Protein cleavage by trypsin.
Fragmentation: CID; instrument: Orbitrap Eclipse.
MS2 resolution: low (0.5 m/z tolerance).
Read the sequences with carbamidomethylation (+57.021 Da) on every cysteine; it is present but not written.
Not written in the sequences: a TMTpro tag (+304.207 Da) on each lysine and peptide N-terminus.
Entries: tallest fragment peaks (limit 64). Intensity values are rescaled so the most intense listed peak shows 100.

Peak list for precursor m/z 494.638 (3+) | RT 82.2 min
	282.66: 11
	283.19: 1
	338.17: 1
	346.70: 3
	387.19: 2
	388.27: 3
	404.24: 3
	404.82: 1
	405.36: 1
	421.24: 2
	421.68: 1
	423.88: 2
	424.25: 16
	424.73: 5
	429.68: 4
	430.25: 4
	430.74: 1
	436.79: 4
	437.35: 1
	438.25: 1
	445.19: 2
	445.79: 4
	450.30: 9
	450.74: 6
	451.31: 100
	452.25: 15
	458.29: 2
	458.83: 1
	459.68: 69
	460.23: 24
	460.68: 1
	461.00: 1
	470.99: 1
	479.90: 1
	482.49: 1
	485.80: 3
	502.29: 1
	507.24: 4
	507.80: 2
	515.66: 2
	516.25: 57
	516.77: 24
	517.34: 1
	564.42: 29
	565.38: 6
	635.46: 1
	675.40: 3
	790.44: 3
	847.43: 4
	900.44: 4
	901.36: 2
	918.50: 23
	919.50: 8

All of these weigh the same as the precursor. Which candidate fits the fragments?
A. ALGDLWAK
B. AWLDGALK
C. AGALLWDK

Answer: B (AWLDGALK). b and y ions matched in the spectrum: 1 for A, 11 for B and 2 for C.

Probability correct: 0.99
Peak identities: y1 451.31, y2 564.42, y2++ 282.66, y4++ 346.70, y5++ 404.24, b3 675.40, b4 790.44, b5 847.43, b5++ 424.25, b6 918.50, b6++ 459.68, b7++ 516.25, b6-H2O 900.44, b6-H2O++ 450.74, b7-H2O++ 507.24, y1 iso1 452.25, y2 iso1 565.38, b6-H2O iso1 901.36, b6 iso1 919.50